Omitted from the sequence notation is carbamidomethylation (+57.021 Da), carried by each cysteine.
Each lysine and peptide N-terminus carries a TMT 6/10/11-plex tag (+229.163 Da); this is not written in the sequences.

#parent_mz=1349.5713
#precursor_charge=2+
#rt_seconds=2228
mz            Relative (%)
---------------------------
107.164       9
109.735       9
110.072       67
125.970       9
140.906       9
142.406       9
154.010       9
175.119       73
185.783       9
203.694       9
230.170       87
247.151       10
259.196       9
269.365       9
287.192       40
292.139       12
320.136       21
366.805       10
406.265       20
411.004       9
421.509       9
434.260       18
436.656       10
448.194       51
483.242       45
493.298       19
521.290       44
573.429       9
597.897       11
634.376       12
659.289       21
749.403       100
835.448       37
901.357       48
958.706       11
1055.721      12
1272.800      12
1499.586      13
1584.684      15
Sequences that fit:
- GFSLDQSGASCEDVDECEGNHR - 90%
Mods: only the fixed ones | Formula: C104[13C]4H165N32[15N]O44S2 | Calculated monoisotopic mass: 2697.1234 Da | Mass error: +1.7 ppm | Intensity explained: 62% | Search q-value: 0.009 | Protein match: Fibrillin-1 (Fbn1, Q61554) | Position in protein: 2557-2578 | Taxon: Mus musculus | Measured neutral mass: 2697.128 Da | Order taken from the database: Q6-D15, E16-E18, G19-H21
Interpreted peaks: immonium H = 110.07, y1 = 175.12, tag ion = 230.17, a1 = 259.20, b1 = 287.19, a2 = 406.27, b2 = 434.26, y4 = 483.24, a3 = 493.30, b3 = 521.29, b4 = 634.38, b5 = 749.40, y7 = 901.36

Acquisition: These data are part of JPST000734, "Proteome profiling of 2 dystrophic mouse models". Species: Mus musculus. Sample conditions: strain: C57BL/6 background; material: tibialis anterior muscle; health: mixed: healthy and Duchenne muscular dystrophy models; time: 16 weeks of age; multiplexed genotypes: wild type, mdx, mdx52 (3 mice each); fraction: IEF fraction 16. The proteins were cleaved with trypsin. Instrument: Q Exactive, HCD.